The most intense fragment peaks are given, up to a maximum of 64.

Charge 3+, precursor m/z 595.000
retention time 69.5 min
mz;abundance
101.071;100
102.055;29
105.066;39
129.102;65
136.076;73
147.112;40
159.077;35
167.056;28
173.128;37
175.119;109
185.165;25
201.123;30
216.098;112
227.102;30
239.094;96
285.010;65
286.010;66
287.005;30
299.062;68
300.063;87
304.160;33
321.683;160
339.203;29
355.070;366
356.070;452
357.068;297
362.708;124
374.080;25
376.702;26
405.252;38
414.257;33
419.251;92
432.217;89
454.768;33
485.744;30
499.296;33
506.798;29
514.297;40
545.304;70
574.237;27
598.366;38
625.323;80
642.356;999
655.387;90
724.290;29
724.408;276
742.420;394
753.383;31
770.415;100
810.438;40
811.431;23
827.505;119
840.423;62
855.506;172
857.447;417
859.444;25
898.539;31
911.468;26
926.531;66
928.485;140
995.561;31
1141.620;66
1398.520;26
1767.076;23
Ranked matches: {"VRAATVGSLASQPLQER": 0.99}
Modified residues: none
Calculated monoisotopic mass: 1781.9748 Da
Explained intensity: 65%
Bonds covered: 12 of 16
Protein match: Apolipoprotein E (APOE, Q28502)
Protein positions: 189-205
Protein's organism: Macaca mulatta
Precursor neutral mass: 1781.978 Da
Order not shown by the fragments: V1-T5
Peak identities: 101.071 (immonium Q), 102.055 (immonium E), 159.077 (internal AS), 173.128 (internal TV-CO), 175.119 (y1), 201.123 (internal TV), 216.098 (internal SQ), 304.160 (y2), 321.683 (y5++), 339.203 (internal QPL), 362.708 (b8-H2O++), 376.702 (y6-H2O++), 419.251 (b9-H2O++), 432.217 (y3), 454.768 (b10-H2O++), 499.296 (b5), 545.304 (y4), 598.366 (b6), 625.323 (y5-NH3), 642.356 (y5), 655.387 (b7), 724.408 (b8-H2O), 742.420 (b8), 753.383 (y6-NH3), 770.415 (y6), 827.505 (a9), 840.423 (y7-NH3), 855.506 (b9), 857.447 (y7), 911.468 (y8-NH3), 926.531 (b10), 928.485 (y8), 995.561 (b11-H2O), 1141.620 (b12)

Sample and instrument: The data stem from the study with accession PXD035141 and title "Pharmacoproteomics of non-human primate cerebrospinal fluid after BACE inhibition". The sample under study is from Macaca mulatta. The sample: material: cerebrospinal fluid. The protease here was trypsin. Spectra from Q Exactive, fragmentation method HCD.